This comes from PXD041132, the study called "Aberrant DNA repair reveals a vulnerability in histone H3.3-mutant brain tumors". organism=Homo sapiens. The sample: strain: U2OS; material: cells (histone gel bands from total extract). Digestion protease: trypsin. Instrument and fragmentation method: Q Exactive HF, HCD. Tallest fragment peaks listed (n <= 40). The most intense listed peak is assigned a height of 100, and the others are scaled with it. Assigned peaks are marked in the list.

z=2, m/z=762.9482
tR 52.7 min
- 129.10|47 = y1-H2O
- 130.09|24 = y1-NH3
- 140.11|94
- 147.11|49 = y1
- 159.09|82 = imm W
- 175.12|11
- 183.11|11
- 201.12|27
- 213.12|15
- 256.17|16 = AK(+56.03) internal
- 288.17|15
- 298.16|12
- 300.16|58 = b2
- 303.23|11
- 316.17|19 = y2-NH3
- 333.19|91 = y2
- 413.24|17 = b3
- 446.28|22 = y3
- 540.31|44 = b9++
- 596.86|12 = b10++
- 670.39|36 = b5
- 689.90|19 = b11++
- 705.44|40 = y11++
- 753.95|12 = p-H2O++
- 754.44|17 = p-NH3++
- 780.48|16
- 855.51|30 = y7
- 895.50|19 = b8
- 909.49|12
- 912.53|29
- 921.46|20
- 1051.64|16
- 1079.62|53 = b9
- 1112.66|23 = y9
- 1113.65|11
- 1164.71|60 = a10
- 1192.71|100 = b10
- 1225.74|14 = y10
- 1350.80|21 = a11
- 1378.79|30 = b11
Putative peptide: DK(+56.03)ITRPGAK(+56.03)LWK
P(correct): 90%
Chemical formula: C71H117N19O18
Theoretical neutral mass: 1523.8824 Da
Mass error: -0.4 ppm
Explained intensity: 76%
Backbone bonds with an ion: 8 of 11
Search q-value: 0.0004
From protein: DnaJ homolog subfamily B member 11 (DNAJB11, Q9UBS4)
Protein positions: 290-301
Residues the ladder does not order: T4-R5, P6-A8